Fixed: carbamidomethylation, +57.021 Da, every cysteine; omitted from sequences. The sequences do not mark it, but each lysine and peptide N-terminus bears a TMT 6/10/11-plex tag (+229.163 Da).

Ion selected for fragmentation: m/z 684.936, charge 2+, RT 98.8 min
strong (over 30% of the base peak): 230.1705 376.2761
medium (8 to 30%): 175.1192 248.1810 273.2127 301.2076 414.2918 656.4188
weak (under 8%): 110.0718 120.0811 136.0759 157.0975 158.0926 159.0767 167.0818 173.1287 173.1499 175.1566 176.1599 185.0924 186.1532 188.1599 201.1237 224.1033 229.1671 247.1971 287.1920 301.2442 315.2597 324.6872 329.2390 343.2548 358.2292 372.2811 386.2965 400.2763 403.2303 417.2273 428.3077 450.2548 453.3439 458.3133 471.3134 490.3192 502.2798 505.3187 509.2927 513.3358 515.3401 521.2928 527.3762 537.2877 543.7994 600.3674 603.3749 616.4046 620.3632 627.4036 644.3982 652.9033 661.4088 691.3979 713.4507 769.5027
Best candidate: ALLEVTHK - 95%
Chemical formula: C57[13C]8H111N13[15N]2O16
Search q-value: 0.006
Observed mass: 1367.857 Da
Peak annotations: {"110.0718": "Imm-H", "230.1705": "intact tag", "273.2127": "a1", "301.2076": "b1", "376.2761": "y1", "386.2965": "a2", "414.2918": "b2", "513.3358": "y2", "527.3762": "b3", "656.4188": "b4", "713.4507": "y4"}

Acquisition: Proteins were subjected to digestion with trypsin. MS/MS on Q Exactive HF, fragmentation by HCD.